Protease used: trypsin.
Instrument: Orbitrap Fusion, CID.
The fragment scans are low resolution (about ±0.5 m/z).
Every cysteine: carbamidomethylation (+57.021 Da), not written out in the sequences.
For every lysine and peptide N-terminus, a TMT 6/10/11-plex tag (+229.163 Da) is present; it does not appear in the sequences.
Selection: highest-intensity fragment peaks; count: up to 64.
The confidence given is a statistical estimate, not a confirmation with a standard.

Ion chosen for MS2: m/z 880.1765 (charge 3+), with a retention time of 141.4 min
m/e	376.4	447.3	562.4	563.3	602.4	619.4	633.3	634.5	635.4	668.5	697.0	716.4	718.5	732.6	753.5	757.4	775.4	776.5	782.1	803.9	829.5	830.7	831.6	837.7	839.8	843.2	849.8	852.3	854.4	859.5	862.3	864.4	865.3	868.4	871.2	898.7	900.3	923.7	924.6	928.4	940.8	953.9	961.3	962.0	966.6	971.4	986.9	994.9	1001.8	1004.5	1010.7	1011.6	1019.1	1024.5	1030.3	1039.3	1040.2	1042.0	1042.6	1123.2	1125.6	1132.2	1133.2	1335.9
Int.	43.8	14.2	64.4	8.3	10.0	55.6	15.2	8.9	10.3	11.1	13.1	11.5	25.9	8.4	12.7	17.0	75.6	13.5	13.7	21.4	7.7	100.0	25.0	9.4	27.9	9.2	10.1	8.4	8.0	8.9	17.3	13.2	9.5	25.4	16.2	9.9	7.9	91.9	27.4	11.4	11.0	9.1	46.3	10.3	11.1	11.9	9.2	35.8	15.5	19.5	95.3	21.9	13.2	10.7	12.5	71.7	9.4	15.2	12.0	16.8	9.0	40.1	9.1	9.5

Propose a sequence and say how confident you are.
LGGSSGPLPQVIGLTASVGVGDAK (99%)

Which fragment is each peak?
830.7 b16-H2O++
1010.7 b20++
923.7 b18-H2O++
775.4 y6+
1039.3 b21++
562.4 y3+
619.4 y4+
961.3 b19++ or y8+
376.4 y1+
1132.2 b23++
839.8 b16++
718.5 y5+
803.9 b15++
1004.5 y19++
757.4 y6-H2O+ or a7+
871.2 y16++
1001.8 b20-H2O++
447.3 y2+
776.5 y6+ isotope
697.0 b13++
753.5 b14++
1030.3 b21-H2O++
668.5 b12++
602.4 y4-NH3+
898.7 b8+
1335.9 b12+
563.3 y3+ isotope

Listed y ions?
y1, y2, y3, y4, y5, y6, y16 and y19.

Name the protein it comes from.
Antiviral innate immune response receptor RIG-I (RIGI, O95786), residues 395 to 418.

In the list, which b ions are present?
b8, b12, b13, b14, b15, b16, b20, b21 and b23.

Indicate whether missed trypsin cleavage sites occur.
It has none.